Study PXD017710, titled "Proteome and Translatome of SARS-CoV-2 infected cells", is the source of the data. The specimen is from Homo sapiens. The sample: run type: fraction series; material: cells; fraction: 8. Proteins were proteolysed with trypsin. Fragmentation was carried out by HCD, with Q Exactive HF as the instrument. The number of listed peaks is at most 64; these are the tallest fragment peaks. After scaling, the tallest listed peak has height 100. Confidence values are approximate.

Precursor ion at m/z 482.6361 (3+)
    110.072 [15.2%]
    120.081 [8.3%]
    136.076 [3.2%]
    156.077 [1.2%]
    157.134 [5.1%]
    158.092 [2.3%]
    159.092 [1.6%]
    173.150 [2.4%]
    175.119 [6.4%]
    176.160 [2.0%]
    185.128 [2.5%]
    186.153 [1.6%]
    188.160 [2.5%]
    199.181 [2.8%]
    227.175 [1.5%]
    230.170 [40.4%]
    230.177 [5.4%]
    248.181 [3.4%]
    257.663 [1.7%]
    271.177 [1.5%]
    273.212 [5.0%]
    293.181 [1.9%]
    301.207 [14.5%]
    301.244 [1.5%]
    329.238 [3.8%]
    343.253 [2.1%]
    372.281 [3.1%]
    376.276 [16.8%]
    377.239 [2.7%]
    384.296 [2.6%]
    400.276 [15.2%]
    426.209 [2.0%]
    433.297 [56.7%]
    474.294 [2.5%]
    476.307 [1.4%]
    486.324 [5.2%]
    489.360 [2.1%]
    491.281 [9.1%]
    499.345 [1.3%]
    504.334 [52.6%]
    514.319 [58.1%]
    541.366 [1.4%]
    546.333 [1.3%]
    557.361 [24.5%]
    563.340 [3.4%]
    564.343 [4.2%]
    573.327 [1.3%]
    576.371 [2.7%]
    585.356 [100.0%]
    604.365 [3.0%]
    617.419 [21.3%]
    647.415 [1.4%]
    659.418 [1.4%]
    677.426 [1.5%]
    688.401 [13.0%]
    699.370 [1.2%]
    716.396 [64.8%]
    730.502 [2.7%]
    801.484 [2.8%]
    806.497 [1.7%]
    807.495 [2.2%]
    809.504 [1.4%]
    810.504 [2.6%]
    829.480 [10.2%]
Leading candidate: (tmt)-AVNAMILAGK(tmt) [firm, 99%]
Mods: a TMT 6/10/11-plex tag on the N-terminus and a TMT 6/10/11-plex tag on K10; Chemical formula: C59[13C]8H118N14[15N]2O16S; Theoretical neutral mass: 1444.8842 Da; Explained intensity: 81%; Protein's organism: Homo sapiens
Annotated peaks: 585.36 is b4+ | 716.40 is b5+ | 514.32 is b3+ | 433.30 is y2+ | 504.33 is y3+ | 230.17 is whole tag | 557.36 is a4+ | 617.42 is y4+ | 376.28 is y1+ | 400.28 is b2+ | 301.21 is b1+ | 688.40 is a5+ | 829.48 is b6+ | 486.32 is a3+ | 157.13 is int. LA-CO | 273.21 is a1+ | 372.28 is a2+ | 801.48 is a6+ | 199.18 is int. IL-CO | 730.50 is y5+ | 185.13 is int. LA | 227.18 is int. IL | 699.37 is b5-NH3+